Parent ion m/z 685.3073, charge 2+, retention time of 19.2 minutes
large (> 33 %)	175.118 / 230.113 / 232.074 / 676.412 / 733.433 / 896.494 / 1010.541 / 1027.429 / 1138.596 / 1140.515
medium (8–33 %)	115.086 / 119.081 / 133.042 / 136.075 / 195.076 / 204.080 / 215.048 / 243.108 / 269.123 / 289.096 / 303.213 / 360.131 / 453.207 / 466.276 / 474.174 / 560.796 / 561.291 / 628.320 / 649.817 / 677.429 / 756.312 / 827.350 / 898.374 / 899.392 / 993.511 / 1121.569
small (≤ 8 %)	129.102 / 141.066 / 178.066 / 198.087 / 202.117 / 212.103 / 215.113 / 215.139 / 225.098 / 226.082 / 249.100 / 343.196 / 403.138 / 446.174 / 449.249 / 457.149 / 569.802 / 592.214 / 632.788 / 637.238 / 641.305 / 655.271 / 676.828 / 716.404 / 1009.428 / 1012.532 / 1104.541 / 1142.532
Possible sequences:
1) TQIEAATSDYDR, 0.90
PTMs: none; Molecular formula: C56H88N16O24; Monoisotopic mass: 1368.6157 Da; Explained intensity: 26%; Bonds covered: 7 of 11; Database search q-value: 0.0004; Stretches of unproven order: T1-Q2, E4-A5, S8-D9, Y10-D11
Matched peaks: 175.118: y1 | 453.207: y3 | 655.271: y5 | 756.312: y6 | 827.350: y7 | 1027.429: y9 | 1140.515: y10 | 230.113: b2 | 343.196: b3 | 212.103: b2-H2O | 202.117: a2 | 136.075: imm. Y
Probable co-eluting peptide: AC(+57.02)QNYGPLYKR, charge 2, m/z 685.34; its peaks: 232.074: b2 | 303.213: y2 | 360.131: b3 | 466.276: y3 | 474.174: b4 | 637.238: b5 | 676.412: y5 | 733.433: y6 | 896.494: y7 | 1010.541: y8 | 1138.596: y9

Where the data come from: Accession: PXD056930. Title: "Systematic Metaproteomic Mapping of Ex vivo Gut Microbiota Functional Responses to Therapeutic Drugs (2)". Digest: trypsin. Instrument and fragmentation method: Orbitrap Exploris 480, HCD.